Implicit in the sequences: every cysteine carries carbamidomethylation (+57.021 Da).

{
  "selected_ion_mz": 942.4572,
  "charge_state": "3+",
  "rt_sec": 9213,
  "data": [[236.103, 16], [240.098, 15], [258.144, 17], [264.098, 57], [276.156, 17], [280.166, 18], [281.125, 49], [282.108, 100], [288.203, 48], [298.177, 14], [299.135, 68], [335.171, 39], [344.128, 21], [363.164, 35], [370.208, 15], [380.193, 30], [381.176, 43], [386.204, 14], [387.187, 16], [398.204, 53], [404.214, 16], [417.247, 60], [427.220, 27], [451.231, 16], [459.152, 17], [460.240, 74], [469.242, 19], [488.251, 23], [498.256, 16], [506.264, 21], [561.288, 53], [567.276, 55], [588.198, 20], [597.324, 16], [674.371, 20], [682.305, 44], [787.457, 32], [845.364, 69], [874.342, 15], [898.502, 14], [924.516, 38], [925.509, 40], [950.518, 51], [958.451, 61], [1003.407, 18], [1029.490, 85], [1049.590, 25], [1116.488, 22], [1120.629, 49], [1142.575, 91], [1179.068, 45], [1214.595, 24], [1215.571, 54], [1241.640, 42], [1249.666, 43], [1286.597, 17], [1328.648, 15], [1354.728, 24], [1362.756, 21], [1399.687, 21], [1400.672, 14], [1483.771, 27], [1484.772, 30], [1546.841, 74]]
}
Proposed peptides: {"[Acetyl]-QQVAPMDDETGKELVLALYDYQEK": "weak"}
Peak identities: y2-H2O at 258.144, y2 at 276.156, b2-H2O at 281.125, b2-NH3 at 282.108, b2 at 299.135, internal PMD at 344.128, a3 at 370.208, b3-H2O at 380.193, b3-NH3 at 381.176, y3-H2O at 386.204, y3-NH3 at 387.187, b3 at 398.204, y3 at 404.214, b4-H2O at 451.231, internal PMDD at 459.152, b4 at 469.242, y4 at 567.276, internal PMDDE at 588.198, y5 at 682.305, y6 at 845.364, y7 at 958.451, y8 at 1029.490, y9 at 1142.575, y20 2+ at 1179.068, y21 2+ at 1214.595, y10 at 1241.640, y11 at 1354.728, y12 at 1483.771, y12 isotope at 1484.772

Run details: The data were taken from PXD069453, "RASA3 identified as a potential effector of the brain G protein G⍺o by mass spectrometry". Biological source: Mus musculus. Recorded for this sample: material: whole brain lysate immunoprecipitate; treatment: control IgG IP; extract: gel plug in-gel tryptic digest. Cleavage enzyme: trypsin. Instrument: Q Exactive Plus (fragmentation by HCD).